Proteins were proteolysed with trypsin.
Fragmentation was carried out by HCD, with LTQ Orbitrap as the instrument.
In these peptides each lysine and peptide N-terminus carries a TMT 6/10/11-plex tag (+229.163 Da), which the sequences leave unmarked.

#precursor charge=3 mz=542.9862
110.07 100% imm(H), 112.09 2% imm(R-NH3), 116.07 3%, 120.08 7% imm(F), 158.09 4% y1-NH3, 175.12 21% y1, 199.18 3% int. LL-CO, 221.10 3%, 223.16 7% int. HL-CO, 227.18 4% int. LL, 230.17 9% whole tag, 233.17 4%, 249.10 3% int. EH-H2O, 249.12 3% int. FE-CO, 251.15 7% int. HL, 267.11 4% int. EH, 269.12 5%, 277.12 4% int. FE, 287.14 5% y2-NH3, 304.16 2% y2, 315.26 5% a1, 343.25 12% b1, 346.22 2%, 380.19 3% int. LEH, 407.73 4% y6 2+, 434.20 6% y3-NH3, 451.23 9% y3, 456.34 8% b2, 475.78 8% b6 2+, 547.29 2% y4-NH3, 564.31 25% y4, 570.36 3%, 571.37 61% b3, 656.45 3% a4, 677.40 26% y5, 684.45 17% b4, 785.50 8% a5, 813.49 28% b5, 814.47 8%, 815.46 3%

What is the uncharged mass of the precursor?
The m/z less the proton mass (1.00728), all multiplied by 3, is 1625.937 Da.

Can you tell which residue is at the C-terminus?
The residue is arginine (R).

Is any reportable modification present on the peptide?
No modifications to list.

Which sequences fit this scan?
LIDLEHLLFER
Probability correct: 99%

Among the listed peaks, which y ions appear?
y1, y2, y3, y4, y5 and y6.

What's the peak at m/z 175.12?
You are looking at y1 at m/z 175.12, which corresponds to the last residue (R), charge 1+.